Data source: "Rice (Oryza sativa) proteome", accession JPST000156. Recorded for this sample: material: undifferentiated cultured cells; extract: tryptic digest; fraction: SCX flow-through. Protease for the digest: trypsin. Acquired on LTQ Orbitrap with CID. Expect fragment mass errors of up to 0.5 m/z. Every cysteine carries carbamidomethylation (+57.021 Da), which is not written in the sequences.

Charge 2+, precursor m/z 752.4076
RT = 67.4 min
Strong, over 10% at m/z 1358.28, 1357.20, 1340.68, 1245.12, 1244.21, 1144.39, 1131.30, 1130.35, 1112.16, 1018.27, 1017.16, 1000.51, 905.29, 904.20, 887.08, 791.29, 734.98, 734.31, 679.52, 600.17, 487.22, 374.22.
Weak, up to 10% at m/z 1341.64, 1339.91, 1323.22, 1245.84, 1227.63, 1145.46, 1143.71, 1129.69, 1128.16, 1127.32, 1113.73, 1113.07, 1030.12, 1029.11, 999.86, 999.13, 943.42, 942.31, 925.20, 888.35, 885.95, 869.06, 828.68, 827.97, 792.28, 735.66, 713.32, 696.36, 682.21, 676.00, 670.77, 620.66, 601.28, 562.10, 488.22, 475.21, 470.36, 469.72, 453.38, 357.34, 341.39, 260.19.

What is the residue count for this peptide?
13 residues long.

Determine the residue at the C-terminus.
Q = glutamine.

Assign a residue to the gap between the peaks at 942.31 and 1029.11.
A residue mass of 87.03, that of serine (S), matches the observed gap of 86.80.

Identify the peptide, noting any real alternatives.
  VFLDSNDLLLNLQ | 99%

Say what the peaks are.
260.19 = y2; 374.22 = y3; 475.21 = b4; 487.22 = y4; 488.22 = y4 M+1; 562.10 = b5; 600.17 = y5; 601.28 = y5 M+1; 676.00 = b6; 696.36 = y6-17; 713.32 = y6; 791.29 = b7; 792.28 = b7 M+1; 887.08 = b8-17; 904.20 = b8; 905.29 = b8 M+1; 925.20 = y8-17; 942.31 = y8; 1000.51 = b9-17; 1017.16 = b9; 1018.27 = b9 M+1; 1029.11 = y9; 1030.12 = y9 M+1; 1127.32 = y10-17; 1128.16 = y10-17 M+1; 1130.35 = b10; 1131.30 = b10 M+1; 1144.39 = y10; 1145.46 = y10 M+1; 1227.63 = b11-17; 1244.21 = b11; 1245.12 = b11 M+1; 1340.68 = b12-17; 1341.64 = b12-17 M+1

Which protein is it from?
Prohibitin (P0046D03.138, B9FWI0), residues 267 to 279.

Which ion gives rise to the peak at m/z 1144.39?
That's y10 at m/z 1144.39, in other words the last 10 residues (DSNDLLLNLQ), charge 1+.